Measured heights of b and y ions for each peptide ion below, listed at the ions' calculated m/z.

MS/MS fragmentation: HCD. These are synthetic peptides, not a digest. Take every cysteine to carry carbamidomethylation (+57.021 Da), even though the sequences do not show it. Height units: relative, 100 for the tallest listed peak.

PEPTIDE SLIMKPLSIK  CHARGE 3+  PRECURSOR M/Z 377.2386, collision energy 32
  [557.37, 100] [y5]
  [685.46, 33] [y6]
  [201.12, 31] [b2]
  [347.23, 24] [y3]
  [816.50, 22] [y7]
  [147.11, 21] [y1]
  [260.20, 8] [y2]
  [460.31, 8] [y4]
  [343.23, 5] [y6++]
  [670.40, 5] [b6]
  [279.19, 4] [y5++]
  [408.75, 4] [y7++]
  [465.30, 4] [y8++]
  [314.21, 3] [b3]

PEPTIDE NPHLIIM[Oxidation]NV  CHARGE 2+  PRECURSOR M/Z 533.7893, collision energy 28
  [688.41, 100] [b6]
  [575.33, 82] [b5]
  [835.45, 82] [b7]
  [232.13, 67] [y2]
  [418.23, 62] [b7++]
  [379.16, 33] [y3]
  [462.25, 33] [b4]
  [949.49, 30] [b8]
  [118.09, 18] [y1]
  [349.16, 15] [b3]
  [492.25, 12] [y4]
  [344.71, 8] [b6++]
  [475.25, 8] [b8++]
  [212.10, 5] [b2]

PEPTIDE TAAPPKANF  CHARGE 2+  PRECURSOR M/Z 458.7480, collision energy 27
  [673.37, 100] [y6]
  [173.09, 73] [b2]
  [337.19, 53] [y6++]
  [576.31, 37] [y5]
  [744.40, 31] [y7]
  [244.13, 24] [b3]
  [372.71, 11] [y7++]
  [166.09, 4] [y1]
  [751.41, 3] [b8]
  [479.26, 2] [y4]
  [815.44, 2] [y8]

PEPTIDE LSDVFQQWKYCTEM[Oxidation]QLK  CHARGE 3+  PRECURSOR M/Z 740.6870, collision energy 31
  [903.42, 100] [y13++]
  [1053.98, 81] [y16++]
  [316.15, 73] [b3]
  [1010.47, 73] [y15++]
  [201.12, 41] [b2]
  [952.96, 41] [y14++]
  [1088.48, 41] [y8]
  [925.41, 27] [y7]
  [829.89, 23] [y12++]
  [608.79, 21] [y9++]
  [1216.57, 20] [y9]
  [701.83, 19] [y10++]
  [415.22, 17] [b4]
  [765.38, 17] [y6]
  [765.86, 17] [y11++]
  [147.11, 16] [y1]
  [535.29, 13] [y4]
  [260.20, 12] [y2]
  [1402.65, 11] [y10]
  [562.29, 9] [b5]
  [664.33, 4] [y5]
  [818.40, 4] [b7]
  [388.26, 3] [y3]
  [463.21, 2] [y7++]
  [690.35, 2] [b6]

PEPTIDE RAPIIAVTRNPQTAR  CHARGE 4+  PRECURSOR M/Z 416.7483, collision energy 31
  [557.31, 100] [y10++]
  [438.28, 67] [b4]
  [521.79, 47] [y9++]
  [472.26, 41] [y8++]
  [551.37, 19] [b5]
  [613.85, 15] [y11++]
  [175.12, 13] [y1]
  [228.15, 11] [b2]
  [622.40, 8] [b6]
  [347.20, 5] [y3]
  [572.32, 5] [y5]
  [686.36, 5] [y6]
  [421.73, 4] [y7++]
  [286.66, 3] [y5++]
  [325.20, 3] [b3]
  [546.84, 3] [b10++]
  [246.16, 2] [y2]
  [475.26, 2] [y4]

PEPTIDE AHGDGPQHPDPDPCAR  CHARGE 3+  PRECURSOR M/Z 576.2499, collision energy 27
  [759.82, 100] [y14++]
  [503.24, 62] [y4]
  [209.10, 56] [b2]
  [715.32, 44] [y6]
  [506.72, 32] [b10++]
  [612.76, 32] [b12++]
  [927.40, 29] [y8]
  [464.20, 24] [y8++]
  [673.80, 24] [y12++]
  [400.68, 21] [b8++]
  [663.28, 18] [b7]
  [800.34, 18] [b8]
  [381.15, 9] [b4]
  [731.31, 9] [y13++]
  [358.16, 6] [y6++]
  [532.73, 6] [y9++]
  [266.12, 3] [b3]
  [645.29, 3] [y11++]

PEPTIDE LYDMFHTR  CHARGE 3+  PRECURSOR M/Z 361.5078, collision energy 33
  [175.12, 100] [y1]
  [560.29, 65] [y4]
  [413.23, 51] [y3]
  [691.33, 43] [y5]
  [806.36, 43] [y6]
  [276.17, 34] [y2]
  [207.12, 15] [y3++]
  [807.35, 15] [b6]
  [280.65, 10] [y4++]
  [403.68, 8] [y6++]

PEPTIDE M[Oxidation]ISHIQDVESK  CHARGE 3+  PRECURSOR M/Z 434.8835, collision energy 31
  [234.14, 100] [y2]
  [521.76, 64] [y9++]
  [577.28, 55] [y5]
  [705.34, 55] [y6]
  [818.43, 34] [y7]
  [462.26, 32] [y4]
  [147.11, 29] [y1]
  [363.19, 28] [y3]
  [578.30, 24] [y10++]
  [478.25, 20] [y8++]
  [841.39, 10] [b7]
  [485.22, 7] [b4]
  [409.72, 4] [y7++]
  [261.13, 3] [b2]